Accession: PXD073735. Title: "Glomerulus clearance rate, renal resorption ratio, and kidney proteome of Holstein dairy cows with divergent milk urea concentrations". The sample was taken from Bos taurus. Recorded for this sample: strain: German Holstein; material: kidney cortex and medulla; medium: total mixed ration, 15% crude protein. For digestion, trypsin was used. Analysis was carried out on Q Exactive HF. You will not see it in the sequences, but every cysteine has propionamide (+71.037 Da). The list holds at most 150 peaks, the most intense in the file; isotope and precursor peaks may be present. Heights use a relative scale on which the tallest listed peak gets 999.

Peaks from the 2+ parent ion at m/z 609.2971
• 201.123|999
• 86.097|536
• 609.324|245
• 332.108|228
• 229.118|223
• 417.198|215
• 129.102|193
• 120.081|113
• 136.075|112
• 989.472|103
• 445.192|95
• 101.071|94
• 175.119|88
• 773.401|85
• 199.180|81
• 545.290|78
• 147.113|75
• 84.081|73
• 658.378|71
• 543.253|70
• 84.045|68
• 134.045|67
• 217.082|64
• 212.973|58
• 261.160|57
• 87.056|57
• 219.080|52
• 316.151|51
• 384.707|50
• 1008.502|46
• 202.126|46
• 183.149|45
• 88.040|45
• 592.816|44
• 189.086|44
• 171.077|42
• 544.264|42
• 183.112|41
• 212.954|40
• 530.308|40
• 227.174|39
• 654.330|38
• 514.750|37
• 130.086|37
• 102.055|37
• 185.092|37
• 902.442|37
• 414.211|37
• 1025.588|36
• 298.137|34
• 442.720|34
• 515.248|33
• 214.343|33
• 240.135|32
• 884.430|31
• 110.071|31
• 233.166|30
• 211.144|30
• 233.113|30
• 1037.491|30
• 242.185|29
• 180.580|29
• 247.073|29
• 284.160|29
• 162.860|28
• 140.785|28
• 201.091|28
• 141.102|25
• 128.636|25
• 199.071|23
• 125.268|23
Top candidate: DISEDLKPSVD
Est. probability: 0.99
Next best: none found
Molecular formula: C51H84N12O22; Calculated mass: 1216.5823 Da; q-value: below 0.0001; From protein: Transmembrane protein 245 (TMEM245, A0A3Q1LJP7); Order not shown by the fragments: D1-I2, P8-S9
Peak labels:
  84.045 immonium E-H2O
  84.081 immonium K-NH3
  86.097 immonium L/I
  88.040 a1
  102.055 immonium E
  134.045 y1
  185.092 int. PS
  189.086 int. SE-CO
  199.071 int. SE-H2O
  201.123 a2
  202.126 a2 13C
  217.082 int. SE
  229.118 b2
  233.113 y2
  242.185 int. LK
  284.160 int. PSV
  298.137 b3-H2O
  316.151 b3
  332.108 int. SED
  417.198 y4
  442.720 y8-H2O++
  445.192 b4
  545.290 y5
  658.378 y6
  773.401 y7
  884.430 y8-H2O
  902.442 y8
  989.472 y9